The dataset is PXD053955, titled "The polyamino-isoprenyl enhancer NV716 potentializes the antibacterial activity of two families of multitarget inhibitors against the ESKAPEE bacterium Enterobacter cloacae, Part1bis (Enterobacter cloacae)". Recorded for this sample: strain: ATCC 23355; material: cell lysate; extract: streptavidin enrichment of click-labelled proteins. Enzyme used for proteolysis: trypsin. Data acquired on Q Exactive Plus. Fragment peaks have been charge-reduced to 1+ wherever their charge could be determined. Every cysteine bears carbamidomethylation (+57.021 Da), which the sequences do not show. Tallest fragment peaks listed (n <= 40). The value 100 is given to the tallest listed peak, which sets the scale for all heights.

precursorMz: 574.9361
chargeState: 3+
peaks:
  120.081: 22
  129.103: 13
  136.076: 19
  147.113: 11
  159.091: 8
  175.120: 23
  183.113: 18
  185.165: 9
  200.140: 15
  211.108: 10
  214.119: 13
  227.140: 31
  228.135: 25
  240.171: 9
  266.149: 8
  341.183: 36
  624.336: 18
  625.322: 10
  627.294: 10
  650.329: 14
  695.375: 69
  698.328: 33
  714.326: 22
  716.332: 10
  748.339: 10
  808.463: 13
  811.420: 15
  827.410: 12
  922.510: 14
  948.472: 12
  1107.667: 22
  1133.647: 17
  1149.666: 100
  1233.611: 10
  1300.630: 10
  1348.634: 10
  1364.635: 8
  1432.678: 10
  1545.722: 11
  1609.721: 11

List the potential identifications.
LNM[+15.9949]DGLDHIASYMAR
ID confidence: high, 99%
Close rivals: nothing close

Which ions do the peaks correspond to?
[(136.076, "imm Y"), (175.120, "y1"), (200.140, "a2"), (211.108, "b2-17"), (228.135, "b2"), (627.294, "y5"), (698.328, "y6"), (748.339, "y13^2"), (811.420, "y7"), (948.472, "y8"), (1233.611, "y11"), (1348.634, "y12"), (1545.722, "y14-64"), (1609.721, "y14")]

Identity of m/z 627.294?
The ion at m/z 627.294 is y5, corresponding to the last 5 residues (SYMAR), charge 1+.

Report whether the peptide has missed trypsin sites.
Missed cleavages: none.

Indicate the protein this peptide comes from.
Glutathione transferase GstA (gstA, A0A7H8UI24), residues 170 to 184.